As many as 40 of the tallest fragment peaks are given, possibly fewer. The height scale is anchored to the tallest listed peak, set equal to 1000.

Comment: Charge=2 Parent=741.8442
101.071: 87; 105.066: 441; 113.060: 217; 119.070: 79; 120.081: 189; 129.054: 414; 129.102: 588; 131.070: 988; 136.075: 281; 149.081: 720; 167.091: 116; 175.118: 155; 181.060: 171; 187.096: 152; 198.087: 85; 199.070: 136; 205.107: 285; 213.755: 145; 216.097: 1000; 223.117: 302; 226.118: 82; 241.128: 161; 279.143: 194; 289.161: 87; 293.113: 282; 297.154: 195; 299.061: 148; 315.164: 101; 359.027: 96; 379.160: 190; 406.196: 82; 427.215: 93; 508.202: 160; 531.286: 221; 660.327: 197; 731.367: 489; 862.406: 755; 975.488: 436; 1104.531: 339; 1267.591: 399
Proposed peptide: SQYEIMAEK(glut)NR
Confidence: good, 90%
Other candidates: none
Modifications: glutarylation on K9 | Formula: C62H99N17O23S | Theoretical neutral mass: 1481.6820 Da | Cleavages seen: 9 of 10 | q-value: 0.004 | Organism: Mus musculus | Observed mass: 1481.674 Da
Peak annotations:
101.071: 87 [immonium Q]; 105.066: 441 [n/a]; 113.060: 217 [n/a]; 119.070: 79 [n/a]; 120.081: 189 [n/a]; 129.054: 414 [n/a]; 129.102: 588 [n/a]; 131.070: 988 [n/a]; 136.075: 281 [immonium Y]; 149.081: 720 [n/a]; 167.091: 116 [n/a]; 175.118: 155 [y1]; 181.060: 171 [n/a]; 187.096: 152 [n/a]; 198.087: 85 [b2-H2O]; 199.070: 136 [b2-NH3]; 205.107: 285 [n/a]; 213.755: 145 [n/a]; 216.097: 1000 [b2]; 223.117: 302 [n/a]; 226.118: 82 [n/a]; 241.128: 161 [n/a]; 279.143: 194 [n/a]; 289.161: 87 [y2]; 293.113: 282 [int. YE]; 297.154: 195 [n/a]; 299.061: 148 [n/a]; 315.164: 101 [n/a]; 359.027: 96 [n/a]; 379.160: 190 [b3]; 406.196: 82 [int. YEI]; 427.215: 93 [n/a]; 508.202: 160 [b4]; 531.286: 221 [y3]; 660.327: 197 [y4]; 731.367: 489 [y5]; 862.406: 755 [y6]; 975.488: 436 [y7]; 1104.531: 339 [y8]; 1267.591: 399 [y9]

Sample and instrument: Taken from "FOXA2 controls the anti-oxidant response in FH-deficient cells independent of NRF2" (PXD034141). The biological source of the sample is Mus musculus. The study examines how loss of fumarate hydratase (Fh1) and fumarate accumulation remodel chromatin and identifies FOXA2 as a regulator of anti-oxidant genes independent of NRF2. FOXA2 interactors were identified by RIME (rapid immunoprecipitation mass spectrometry of endogenous proteins) in Fh1 floxed control and Fh1-deficient mouse cells, with normal IgG pull-downs as controls, in triplicate. Experimental condition: strain: Fh1fl/fl cell line; material: cells; genotype: wild type (Fh1 floxed); time: 48 hours culture; extract: RIME immunoprecipitation, on-bead tryptic digest. Enzyme: trypsin. The mass spectrometer used was Q Exactive HF, with HCD as the fragmentation method.